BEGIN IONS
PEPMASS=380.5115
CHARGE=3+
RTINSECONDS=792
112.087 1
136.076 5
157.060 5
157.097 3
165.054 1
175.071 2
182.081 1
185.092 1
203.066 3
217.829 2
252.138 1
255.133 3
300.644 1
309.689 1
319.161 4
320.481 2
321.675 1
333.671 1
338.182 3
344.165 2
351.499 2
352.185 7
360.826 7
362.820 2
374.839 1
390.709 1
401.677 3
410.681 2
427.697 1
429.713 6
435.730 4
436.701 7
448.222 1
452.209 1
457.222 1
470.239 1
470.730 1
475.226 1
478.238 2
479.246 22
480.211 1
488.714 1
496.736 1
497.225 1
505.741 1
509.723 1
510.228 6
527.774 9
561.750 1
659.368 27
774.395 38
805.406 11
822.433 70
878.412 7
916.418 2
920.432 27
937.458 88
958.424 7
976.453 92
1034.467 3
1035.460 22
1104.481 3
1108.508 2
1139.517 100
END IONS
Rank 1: SDDRRGDRY (0.99)
Mods: none; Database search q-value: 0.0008; Source protein: RNA-binding protein 5 (RBM5, P52756); Taxon: Homo sapiens; Order not fixed by the main ion series: none
Peak annotations:
112.087,R-NH3 immonium
136.076,Y immonium
175.071,a2
182.081,y1
203.066,b2
333.671,y5++
338.182,y2
344.165,b6++
351.499,y8+++
374.839,parent-NH3+++
401.677,b7++
510.228,y4
805.406,y6-NH3
822.433,y6
920.432,y7-NH3
937.458,y7
1034.467,y8-H2O
1035.460,y8-NH3
1139.517,parent

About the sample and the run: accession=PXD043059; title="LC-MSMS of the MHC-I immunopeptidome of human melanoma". The sample was sourced from Homo sapiens. Sample details: extract: MHC class I immunoprecipitated peptides. The peptides were analyzed without enzymatic digestion. Source instrument: orbitrap.